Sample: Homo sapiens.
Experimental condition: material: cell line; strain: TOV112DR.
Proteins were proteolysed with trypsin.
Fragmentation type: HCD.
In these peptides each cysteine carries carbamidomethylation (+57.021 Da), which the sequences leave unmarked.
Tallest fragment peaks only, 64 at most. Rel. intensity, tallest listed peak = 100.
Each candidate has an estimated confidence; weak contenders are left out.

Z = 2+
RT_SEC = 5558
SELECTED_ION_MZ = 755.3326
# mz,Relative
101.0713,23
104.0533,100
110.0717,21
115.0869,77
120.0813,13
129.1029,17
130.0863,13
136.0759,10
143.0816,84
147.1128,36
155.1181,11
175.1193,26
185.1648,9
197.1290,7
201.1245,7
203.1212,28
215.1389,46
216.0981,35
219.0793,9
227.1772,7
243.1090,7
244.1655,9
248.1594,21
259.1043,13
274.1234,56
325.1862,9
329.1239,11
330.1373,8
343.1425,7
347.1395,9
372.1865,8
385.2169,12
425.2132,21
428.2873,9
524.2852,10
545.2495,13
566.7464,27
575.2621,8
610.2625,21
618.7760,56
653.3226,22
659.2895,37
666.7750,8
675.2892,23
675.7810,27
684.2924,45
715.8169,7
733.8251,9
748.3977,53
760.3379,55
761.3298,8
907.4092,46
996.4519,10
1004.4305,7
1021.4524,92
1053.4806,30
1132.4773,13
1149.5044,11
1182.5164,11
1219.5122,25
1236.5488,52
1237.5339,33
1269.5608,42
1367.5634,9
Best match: (+43.01)-VMSQNFTNCHTK, secure
PTMs: carbamylation on the N-terminus
Chemical formula: C61H96N20O21S2
Mass error: +0.4 ppm
Intensity explained: 70%
Bond coverage: 11 of 11
Protein match: Ras GTPase-activating protein-binding protein 1 (G3BP1, Q13283)
Order not shown by the fragments: none
Fragment assignments:
| m/z | ion |
|---|---|
| 104.05 | imm M |
| 1021.45 | y8 |
| 143.08 | b1 |
| 115.09 | a1 |
| 274.12 | b2 |
| 618.78 | y10 2+ |
| 760.34 | y6 |
| 1236.55 | y10 |
| 907.41 | y7 |
| 684.29 | y11 2+ |
| 659.29 | y5 |
| 147.11 | y1 |
| 216.10 | SQ internal |
| 675.78 | y11-NH3 2+ |
| 566.75 | y9-NH3 2+ |
| 1219.51 | y10-NH3 |
| 675.29 | y11-H2O 2+ |
| 101.07 | imm Q |
| 110.07 | imm H |
| 248.16 | y2 |
| 610.26 | y10-NH3 2+ |
| 129.10 | y1-H2O |
| 130.09 | y1-NH3 |
| 545.25 | y4 |
| 1132.48 | y9-NH3 |
| 120.08 | imm F |
| 385.22 | y3 |
| 1149.50 | y9 |
| 219.08 | MS internal |
| 347.14 | MSQ internal |
| 1367.56 | y11 |
| 575.26 | y9 2+ |
| 243.11 | QN internal |
| 1004.43 | y8-NH3 |
| 343.14 | b3-H2O |